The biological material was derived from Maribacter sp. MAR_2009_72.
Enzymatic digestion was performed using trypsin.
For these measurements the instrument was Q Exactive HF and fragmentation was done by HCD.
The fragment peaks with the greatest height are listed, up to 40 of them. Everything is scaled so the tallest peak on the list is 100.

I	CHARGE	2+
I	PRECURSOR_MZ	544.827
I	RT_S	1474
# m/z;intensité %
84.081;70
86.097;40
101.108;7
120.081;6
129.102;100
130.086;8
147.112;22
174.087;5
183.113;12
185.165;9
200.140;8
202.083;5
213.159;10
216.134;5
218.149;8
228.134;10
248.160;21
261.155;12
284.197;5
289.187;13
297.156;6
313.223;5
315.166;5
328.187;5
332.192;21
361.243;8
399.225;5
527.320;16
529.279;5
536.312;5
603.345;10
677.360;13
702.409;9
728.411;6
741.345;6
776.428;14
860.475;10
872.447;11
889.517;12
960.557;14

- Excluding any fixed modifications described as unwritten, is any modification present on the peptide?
  The answer is no.

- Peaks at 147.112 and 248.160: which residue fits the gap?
  Observed 101.048, residue mass 101.048, matched to threonine (T).

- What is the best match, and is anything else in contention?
  KAIVMNAITK - 99%

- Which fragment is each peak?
  84.081 [imm. K-17], 86.097 [imm. L/I], 101.108 [a1], 129.102 [y1-18], 130.086 [y1-17], 147.112 [y1], 183.113 [b2-17], 200.140 [b2], 248.160 [y2], 284.197 [int(AIV)], 313.223 [b3], 361.243 [y3], 536.312 [precursor-17^2], 677.360 [y6], 728.411 [b7], 776.428 [y7], 889.517 [y8], 960.557 [y9]

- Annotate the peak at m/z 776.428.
  That peak, m/z 776.428, is y7: the last 7 residues (VMNAITK), charge 1+.

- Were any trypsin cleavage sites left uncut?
  1 in total, after K1.

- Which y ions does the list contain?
  y1, y2, y3, y6, y7, y8 and y9.

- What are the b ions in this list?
  b2, b3 and b7.